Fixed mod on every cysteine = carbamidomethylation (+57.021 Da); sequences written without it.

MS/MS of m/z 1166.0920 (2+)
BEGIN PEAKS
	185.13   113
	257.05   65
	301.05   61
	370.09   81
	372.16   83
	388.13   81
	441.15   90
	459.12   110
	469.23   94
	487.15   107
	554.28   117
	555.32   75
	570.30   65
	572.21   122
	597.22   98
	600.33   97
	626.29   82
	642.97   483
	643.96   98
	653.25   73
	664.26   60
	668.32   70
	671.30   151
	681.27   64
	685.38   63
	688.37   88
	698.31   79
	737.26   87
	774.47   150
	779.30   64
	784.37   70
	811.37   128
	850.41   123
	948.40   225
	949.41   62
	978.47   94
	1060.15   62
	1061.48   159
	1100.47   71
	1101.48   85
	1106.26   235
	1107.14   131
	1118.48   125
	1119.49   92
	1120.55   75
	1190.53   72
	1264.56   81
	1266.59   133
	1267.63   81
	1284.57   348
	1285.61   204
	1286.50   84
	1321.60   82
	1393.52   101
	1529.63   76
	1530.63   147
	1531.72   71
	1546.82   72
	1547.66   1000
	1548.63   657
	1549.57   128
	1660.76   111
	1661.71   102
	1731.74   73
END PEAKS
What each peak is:
- y13, 1547.66
- y13 iso1, 1548.63
- y8, 948.40
- y9, 1061.48
- b7, 671.30
- y13^2+, 774.47
- y13-NH3, 1530.63
- y7, 811.37
- a6, 572.21
- a2, 185.13
- y14, 1660.76
- y14 iso1, 1661.71
- b6, 600.33
- y4, 469.23
- y11, 1321.60
- y6, 698.31
- y13-H2O, 1529.63
- b7-H2O, 653.25
- y15, 1731.74
- y10, 1190.53
- y13-NH3 iso1, 1531.72
- y20-H2O^2+, 1100.47
- b8, 784.37
- y5, 570.30
- y6-NH3, 681.27
- y8 iso1, 949.41
- y19^2+, 1060.15
Interpretation: LVSDGQALPEMEIHLQTNAEK(+8.01)
Confidence: 0.99
Other contenders: none in contention
Calculated mass: 2330.1668 Da
Matched intensity: 50%
Bond coverage: 12 of 20
From protein: Heat shock protein 75 kDa, mitochondrial (TRAP1, Q12931)
Precursor neutral mass: 2330.169 Da

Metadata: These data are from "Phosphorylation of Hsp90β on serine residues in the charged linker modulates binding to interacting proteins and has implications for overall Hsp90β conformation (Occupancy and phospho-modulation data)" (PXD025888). Source organism: Homo sapiens. The data come from Orbitrap Fusion. Fragments were measured at unit resolution, so match them within 0.5 m/z.